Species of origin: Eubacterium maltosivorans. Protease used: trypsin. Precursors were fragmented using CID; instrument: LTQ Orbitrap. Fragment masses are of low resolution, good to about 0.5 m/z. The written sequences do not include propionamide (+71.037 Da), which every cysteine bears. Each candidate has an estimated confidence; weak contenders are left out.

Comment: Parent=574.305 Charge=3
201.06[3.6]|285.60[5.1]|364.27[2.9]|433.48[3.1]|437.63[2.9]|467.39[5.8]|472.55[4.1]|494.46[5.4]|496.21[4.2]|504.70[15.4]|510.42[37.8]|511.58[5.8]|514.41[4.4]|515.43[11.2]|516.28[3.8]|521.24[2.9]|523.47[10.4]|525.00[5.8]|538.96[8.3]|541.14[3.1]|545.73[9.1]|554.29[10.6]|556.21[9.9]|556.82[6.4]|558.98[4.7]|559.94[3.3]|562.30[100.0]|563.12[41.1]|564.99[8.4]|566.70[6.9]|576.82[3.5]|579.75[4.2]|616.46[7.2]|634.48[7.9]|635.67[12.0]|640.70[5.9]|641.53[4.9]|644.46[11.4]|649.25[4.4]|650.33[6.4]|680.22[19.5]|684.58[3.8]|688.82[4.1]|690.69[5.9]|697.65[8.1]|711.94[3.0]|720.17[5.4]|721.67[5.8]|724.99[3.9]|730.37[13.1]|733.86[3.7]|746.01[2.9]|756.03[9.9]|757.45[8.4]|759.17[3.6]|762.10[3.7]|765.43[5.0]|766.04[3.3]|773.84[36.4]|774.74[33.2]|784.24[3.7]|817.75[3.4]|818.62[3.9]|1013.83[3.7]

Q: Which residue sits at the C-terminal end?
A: K (lysine).

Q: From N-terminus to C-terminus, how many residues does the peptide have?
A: 16 residues long.

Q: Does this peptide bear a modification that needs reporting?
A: No modifications to list.

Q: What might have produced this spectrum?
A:
* SSSTAELVFNDVKVPK (prob. 0.99)

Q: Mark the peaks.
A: y_9++ (523.47); y_15+++ (545.73); y_11-H2O++ or y_11-NH3++ (635.67); y_11++ (644.46); y_12++ (680.22); y_13++ or b_14-H2O++ (730.37); b_8-H2O (757.45); y_14++ (773.84)

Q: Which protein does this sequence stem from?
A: Acyl-CoA dehydrogenase (CPZ25_000965, A0A4V1GLI8), residues 206 to 221.

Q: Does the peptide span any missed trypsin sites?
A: After K13; 1 in total.

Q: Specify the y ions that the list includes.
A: y9, y11, y12, y14 and y15.